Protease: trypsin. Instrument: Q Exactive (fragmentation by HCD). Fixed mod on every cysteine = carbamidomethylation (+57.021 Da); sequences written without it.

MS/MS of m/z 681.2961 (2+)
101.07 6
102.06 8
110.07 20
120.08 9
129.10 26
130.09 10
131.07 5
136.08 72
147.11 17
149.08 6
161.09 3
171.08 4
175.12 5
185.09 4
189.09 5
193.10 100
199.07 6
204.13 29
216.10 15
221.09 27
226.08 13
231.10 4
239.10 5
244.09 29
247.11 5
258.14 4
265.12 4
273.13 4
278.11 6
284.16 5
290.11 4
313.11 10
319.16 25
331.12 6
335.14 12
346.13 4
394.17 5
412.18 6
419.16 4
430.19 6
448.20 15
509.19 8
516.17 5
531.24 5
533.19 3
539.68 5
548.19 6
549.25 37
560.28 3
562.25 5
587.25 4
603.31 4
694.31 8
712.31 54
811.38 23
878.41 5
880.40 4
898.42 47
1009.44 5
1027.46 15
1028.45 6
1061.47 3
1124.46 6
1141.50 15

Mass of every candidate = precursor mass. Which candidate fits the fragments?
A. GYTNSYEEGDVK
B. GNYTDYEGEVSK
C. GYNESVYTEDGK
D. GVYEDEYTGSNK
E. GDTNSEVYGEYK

C, that is, GYNESVYTEDGK.

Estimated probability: 0.99
Labelled peaks:
a_2 193.10
Imm-Y 136.08
y_6 712.31
y_8 898.42
y_5 549.25
y_2 204.13
internal-NE 244.09
b_2 221.09
y_1-H2O 129.10
y_3 319.16
y_7 811.38
y_1 147.11
internal-NE-CO 216.10
y_9 1027.46
y_4 448.20
y_10 1141.50
internal-NE-H2O 226.08
b_3 335.14
y_1-NH3 130.09
internal-NES-H2O 313.11
y_6-H2O 694.31
internal-YTED 509.19
Imm-E 102.06
y_4-H2O 430.19
internal-NES 331.12
internal-YN 278.11
y_9-H2O 1009.44
y_5-H2O 531.24
internal-YT-H2O 247.11
y_10-H2O(2+) 562.25
internal-TED 346.13
y_8-H2O 880.40
internal-TE 231.10
internal-YT 265.12
b_5-H2O 533.19